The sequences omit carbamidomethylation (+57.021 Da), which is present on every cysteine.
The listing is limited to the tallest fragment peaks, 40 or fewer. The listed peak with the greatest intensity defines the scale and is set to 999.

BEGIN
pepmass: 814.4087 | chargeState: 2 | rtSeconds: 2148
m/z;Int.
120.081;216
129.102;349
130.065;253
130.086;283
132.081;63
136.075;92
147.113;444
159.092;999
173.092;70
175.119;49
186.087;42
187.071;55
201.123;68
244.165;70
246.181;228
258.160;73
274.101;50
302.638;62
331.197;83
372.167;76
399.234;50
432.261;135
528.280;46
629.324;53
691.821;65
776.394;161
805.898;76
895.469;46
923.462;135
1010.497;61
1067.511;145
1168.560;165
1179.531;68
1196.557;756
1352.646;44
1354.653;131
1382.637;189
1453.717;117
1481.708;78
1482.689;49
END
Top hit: RLEETFFSGEWVK
Posterior probability: 99%
Mods: none
Formula: C76H110N18O22
Calculated mass: 1626.8042 Da
Backbone bonds with an ion: 10 of 12
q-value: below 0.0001
Protein: Calpain (EmuJ_000719700, A0A068YBR8)
Species: Echinococcus multilocularis
Order taken from the database: R1-E3
Matched peaks: y1 = 147.113; y2 = 246.181; y3 = 432.261; b3 = 399.234; b4 = 528.280; b5 = 629.324; b6 = 776.394; b7 = 923.462; b8 = 1010.497; b9 = 1067.511; b10 = 1196.557; b11 = 1382.637; b11 2+ = 691.821; b12 = 1481.708; y1-H2O = 129.102; y1-NH3 = 130.086; b10-NH3 = 1179.531; a7 = 895.469; a10 = 1168.560; a12 = 1453.717; p-NH3 2+ = 805.898; GE internal = 187.071; SGE internal = 274.101; Imm-F = 120.081; Imm-W = 159.092

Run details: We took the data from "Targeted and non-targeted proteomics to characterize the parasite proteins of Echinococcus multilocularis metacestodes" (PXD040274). Material from Echinococcus multilocularis was analysed. Conditions of this sample: material: metacestode vesicle tissue; method: nanoLC C18, Q Exactive, data-dependent label-free. Proteins were digested with trypsin. Fragmentation | HCD.